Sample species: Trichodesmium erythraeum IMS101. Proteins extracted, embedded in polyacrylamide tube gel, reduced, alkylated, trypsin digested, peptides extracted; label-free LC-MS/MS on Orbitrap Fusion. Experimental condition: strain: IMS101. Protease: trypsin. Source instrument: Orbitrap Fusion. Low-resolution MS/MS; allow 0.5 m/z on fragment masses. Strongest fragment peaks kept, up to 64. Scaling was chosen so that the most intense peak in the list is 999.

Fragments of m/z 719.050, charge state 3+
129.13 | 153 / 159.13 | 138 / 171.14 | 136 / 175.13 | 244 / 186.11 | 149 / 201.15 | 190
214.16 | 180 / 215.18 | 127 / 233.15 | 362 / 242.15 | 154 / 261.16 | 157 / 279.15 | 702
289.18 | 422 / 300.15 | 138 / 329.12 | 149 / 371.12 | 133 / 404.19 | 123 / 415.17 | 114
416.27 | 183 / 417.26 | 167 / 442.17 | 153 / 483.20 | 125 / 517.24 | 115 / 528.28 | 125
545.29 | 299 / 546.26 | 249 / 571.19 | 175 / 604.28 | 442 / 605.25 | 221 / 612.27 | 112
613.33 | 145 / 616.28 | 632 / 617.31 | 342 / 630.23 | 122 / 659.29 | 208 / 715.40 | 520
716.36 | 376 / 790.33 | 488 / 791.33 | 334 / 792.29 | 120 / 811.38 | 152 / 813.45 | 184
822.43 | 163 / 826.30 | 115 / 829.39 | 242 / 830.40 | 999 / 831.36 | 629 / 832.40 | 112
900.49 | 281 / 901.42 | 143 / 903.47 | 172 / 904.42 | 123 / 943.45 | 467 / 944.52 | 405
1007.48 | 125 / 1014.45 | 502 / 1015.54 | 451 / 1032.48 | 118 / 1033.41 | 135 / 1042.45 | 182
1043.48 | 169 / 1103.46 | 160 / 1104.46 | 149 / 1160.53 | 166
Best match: LGASTAEAQVNVAIDVAEQIR 99%
Elemental formula: C91H155N27O33
Matched intensity: 40%
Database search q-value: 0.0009
Protein: D-3-phosphoglycerate dehydrogenase (Tery_4196, Q10X24)
Taxon: Trichodesmium erythraeum
Precursor neutral mass: 2154.128 Da
Fragment annotation:
* 175.13 = y1
* 416.27 = y3
* 545.29 = y4
* 616.28 = y5
* 715.40 = y6
* 830.40 = y7
* 943.45 = y8
* 1014.45 = y9
* 171.14 = b2
* 242.15 = b3
* 329.12 = b4
* 630.23 = b7
* 829.39 = b9
* 1042.45 = b11
* 571.19 = b12++
* 528.28 = y4-NH3
* 483.20 = b6-H2O
* 612.27 = b7-H2O
* 811.38 = b9-H2O
* 214.16 = a3
* 831.36 = y7 13C